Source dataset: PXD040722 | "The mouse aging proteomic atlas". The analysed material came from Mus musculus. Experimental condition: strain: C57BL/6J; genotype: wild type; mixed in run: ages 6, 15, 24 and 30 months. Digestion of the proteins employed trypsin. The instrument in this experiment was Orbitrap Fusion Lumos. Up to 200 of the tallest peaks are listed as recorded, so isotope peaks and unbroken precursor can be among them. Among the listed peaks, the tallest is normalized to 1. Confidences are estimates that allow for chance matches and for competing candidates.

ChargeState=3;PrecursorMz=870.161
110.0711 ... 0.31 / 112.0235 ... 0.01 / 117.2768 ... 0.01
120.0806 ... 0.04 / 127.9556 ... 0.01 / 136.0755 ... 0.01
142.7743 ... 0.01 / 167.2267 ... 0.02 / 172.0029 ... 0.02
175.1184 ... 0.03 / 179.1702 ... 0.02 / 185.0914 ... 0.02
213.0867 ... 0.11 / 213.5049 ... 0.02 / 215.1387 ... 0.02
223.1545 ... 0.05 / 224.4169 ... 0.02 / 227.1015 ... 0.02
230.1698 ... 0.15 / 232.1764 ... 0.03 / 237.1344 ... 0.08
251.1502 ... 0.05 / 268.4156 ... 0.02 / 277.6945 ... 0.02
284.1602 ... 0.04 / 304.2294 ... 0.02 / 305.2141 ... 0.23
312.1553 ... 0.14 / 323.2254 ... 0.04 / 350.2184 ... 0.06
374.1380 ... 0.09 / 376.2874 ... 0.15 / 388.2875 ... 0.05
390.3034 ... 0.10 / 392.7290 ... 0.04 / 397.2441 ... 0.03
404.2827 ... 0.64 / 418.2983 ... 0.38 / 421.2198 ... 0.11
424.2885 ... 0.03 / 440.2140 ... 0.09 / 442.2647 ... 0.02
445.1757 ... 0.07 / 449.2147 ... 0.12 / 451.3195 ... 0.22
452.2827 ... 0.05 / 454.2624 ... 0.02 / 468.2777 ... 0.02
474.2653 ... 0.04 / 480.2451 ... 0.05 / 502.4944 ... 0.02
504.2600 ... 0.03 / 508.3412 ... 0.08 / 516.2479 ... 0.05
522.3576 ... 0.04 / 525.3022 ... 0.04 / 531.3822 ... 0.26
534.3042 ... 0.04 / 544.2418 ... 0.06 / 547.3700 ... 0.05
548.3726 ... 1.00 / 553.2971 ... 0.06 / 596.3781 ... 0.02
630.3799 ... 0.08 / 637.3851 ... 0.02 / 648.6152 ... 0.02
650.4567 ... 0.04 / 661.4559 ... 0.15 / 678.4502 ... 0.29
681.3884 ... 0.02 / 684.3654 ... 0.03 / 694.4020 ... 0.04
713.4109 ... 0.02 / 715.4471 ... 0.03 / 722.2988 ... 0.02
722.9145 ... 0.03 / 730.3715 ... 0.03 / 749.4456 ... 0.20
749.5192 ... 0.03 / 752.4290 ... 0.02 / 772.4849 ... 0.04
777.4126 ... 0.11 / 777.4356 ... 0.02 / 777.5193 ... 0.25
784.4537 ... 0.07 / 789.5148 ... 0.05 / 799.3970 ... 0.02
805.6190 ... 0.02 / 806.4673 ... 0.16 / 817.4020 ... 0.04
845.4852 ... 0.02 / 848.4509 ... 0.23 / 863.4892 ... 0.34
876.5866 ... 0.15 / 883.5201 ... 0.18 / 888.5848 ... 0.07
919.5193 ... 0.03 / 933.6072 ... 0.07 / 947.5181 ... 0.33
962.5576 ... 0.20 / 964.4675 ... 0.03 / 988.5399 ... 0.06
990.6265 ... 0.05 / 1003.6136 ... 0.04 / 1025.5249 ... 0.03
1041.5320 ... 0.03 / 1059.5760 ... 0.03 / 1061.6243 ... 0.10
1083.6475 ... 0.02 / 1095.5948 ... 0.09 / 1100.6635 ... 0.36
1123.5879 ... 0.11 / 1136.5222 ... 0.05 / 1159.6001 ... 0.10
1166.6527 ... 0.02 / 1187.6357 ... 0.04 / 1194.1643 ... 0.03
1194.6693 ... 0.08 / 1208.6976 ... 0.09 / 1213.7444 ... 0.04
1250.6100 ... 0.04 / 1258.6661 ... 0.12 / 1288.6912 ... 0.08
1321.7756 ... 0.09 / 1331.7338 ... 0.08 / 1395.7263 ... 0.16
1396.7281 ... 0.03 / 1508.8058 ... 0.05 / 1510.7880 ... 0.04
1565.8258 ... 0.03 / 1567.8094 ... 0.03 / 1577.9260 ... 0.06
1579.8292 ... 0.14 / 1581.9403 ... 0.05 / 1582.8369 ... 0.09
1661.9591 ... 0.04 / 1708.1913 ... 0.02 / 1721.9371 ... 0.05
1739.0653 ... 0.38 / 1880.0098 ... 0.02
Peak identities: 451.3195 [y1], 548.3726 [y2], 661.4559 [y3], 789.5148 [y4], 888.5848 [y5], 1003.6136 [y6], 1100.6635 [y7], 1213.7444 [y8], 1661.9591 [y12], 404.2827 [b1], 630.3799 [b3], 777.4126 [b4], 848.4509 [b5], 947.5181 [b6], 1159.6001 [b8], 1258.6661 [b9], 1395.7263 [b10], 1508.8058 [b11], 772.4849 [y4-NH3], 713.4109 [b4-CH4SO], 784.4537 [b5-CH4SO], 883.5201 [b6-CH4SO], 1095.5948 [b8-CH4SO], 1194.6693 [b9-CH4SO], 1331.7338 [b10-CH4SO], 376.2874 [a1], 919.5193 [a6], 312.1553 [internal VPD], 350.2184 [internal VHL], 374.1380 [internal PEM[Oxidation]], 440.2140 [internal PDVQ], 445.1757 [internal PEM[Oxidation]A], 449.2147 [internal PDVH], 544.2418 [internal PEM[Oxidation]AV], 553.2971 [internal PDVQL], 110.0711 [imm. H], 305.2141 [cleaved tag], 1396.7281 [b10+i]
Shortlist:
1. [TMTpro]-VPEM[Oxidation]AVPDVHLPDVQLPK[TMTpro] (prob. 0.99)
Mods: a TMTpro tag on the N-terminus, oxidation on M4 and a TMTpro tag on K18; Elemental formula: C106[13C]14H196N24[15N]4O33S; Explained intensity: 48%; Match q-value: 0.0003; Protein match: Periaxin (Prx, O55103)